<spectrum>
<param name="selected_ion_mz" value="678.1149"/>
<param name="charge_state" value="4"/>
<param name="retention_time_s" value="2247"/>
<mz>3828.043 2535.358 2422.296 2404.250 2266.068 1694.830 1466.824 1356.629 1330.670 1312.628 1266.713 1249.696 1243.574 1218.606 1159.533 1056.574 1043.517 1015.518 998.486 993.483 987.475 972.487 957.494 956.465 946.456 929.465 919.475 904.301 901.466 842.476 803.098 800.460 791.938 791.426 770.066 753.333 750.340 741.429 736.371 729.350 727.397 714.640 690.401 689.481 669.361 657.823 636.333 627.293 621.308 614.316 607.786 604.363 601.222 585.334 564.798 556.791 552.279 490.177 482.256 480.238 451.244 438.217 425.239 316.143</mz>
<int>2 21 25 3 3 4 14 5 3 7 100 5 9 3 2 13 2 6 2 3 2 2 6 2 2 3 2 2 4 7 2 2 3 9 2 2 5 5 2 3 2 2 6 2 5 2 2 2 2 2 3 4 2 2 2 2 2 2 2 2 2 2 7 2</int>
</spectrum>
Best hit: SSLNLRETNLDSLPLVDTHSKRTL (confident, 99%)
Molecular formula: C115H197N35O40
Bonds covered: 14 of 23
From protein: Vimentin (VIM, P08670)
Protein positions: 419-442
Species: Homo sapiens
Precursor neutral mass: 2708.430 Da
Residues the ladder does not order: N4-T8, S20-L24
Marked peaks: 604.363 = y5, 741.429 = y6, 842.476 = y7, 957.494 = y8, 1056.574 = y9, 585.334 = y10++, 1266.713 = y11, 690.401 = y12++, 1466.824 = y13, 791.426 = y14++, 2422.296 = y21, 2535.358 = y22, 901.466 = b8, 451.244 = b8++, 1015.518 = b9, 564.798 = b10++, 1330.670 = b12, 1249.696 = y11-NH3, 2404.250 = y21-H2O, 998.486 = b9-NH3, 1312.628 = b12-H2O, 316.143 = int. LDS, 425.239 = int. PLVD, 791.938 = y14++ isotope

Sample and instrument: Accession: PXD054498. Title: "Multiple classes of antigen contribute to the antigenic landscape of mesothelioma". Sample from Homo sapiens. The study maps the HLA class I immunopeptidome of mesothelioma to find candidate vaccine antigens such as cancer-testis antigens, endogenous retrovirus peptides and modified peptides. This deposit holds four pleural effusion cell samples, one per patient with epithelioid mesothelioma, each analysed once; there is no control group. Experimental condition: material: pleural effusion cells; clinical group: epithelioid malignant pleural mesothelioma; extract: HLA class I peptides (W6/32 immunoprecipitation). Proteolytic digestion was not part of the sample preparation. Instrument | Bruker Daltonics timsTOF series.